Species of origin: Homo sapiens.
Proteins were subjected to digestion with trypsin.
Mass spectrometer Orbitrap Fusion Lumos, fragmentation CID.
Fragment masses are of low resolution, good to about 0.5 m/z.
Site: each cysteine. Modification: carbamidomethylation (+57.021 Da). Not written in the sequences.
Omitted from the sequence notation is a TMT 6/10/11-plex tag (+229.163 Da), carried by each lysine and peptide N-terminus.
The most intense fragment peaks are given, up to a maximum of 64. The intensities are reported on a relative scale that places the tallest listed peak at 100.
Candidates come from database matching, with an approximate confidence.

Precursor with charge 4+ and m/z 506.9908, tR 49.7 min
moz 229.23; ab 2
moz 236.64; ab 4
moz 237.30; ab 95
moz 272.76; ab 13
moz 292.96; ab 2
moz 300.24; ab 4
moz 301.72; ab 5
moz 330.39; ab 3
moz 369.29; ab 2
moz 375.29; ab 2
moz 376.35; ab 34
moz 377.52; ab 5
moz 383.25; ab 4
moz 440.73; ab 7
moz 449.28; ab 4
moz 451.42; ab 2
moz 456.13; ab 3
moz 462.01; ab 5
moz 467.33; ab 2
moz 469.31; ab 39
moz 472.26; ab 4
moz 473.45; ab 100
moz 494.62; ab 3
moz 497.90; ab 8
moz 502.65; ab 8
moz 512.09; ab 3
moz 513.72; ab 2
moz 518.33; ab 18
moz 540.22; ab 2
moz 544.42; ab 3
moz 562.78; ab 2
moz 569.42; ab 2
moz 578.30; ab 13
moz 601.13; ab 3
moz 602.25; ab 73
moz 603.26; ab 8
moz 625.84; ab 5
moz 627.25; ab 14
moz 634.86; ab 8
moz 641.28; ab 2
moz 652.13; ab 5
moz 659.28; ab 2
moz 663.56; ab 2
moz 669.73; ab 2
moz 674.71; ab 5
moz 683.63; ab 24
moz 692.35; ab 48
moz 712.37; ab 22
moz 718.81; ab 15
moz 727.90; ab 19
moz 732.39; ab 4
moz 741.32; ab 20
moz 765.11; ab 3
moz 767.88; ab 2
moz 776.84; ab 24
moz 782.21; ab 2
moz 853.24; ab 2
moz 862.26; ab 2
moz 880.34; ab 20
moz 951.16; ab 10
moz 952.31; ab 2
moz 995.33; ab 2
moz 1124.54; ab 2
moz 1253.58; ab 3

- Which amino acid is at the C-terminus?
  K, that is, lysine.

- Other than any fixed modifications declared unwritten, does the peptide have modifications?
  Yes. Reportable: phosphorylation on S5.

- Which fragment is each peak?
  {"y1": 376.35, "y2": 473.45, "y3": 544.42, "y3++": 272.76, "y4": 659.28, "y4++": 330.39, "y6++": 451.42, "y10++": 712.37, "b3": 602.25, "b7": 1124.54, "b7++": 562.78, "b8": 1253.58, "b8++": 627.25, "b9++": 683.63, "b10++": 741.32, "b6-H3PO4++": 449.28, "b8-H3PO4++": 578.30, "b9-H3PO4++": 634.86, "b10-H3PO4++": 692.35, "b10-H2O++": 732.39, "y2++ or b2++": 237.30, "b11-H3PO4++ or y11-H3PO4++": 727.90, "precursor-H2O++++": 502.65, "y1 isotope": 377.52, "b3 isotope": 603.26}

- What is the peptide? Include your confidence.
    NEEPS(+79.97)EEEIDAPK	very strong

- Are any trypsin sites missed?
  None present.

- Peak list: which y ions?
  y1, y2, y3, y4, y6 and y10.

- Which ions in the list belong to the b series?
  b3, b7, b8, b9 and b10.

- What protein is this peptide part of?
  Nucleolar RNA helicase 2 (DDX21, Q9NR30), residues 117 to 129.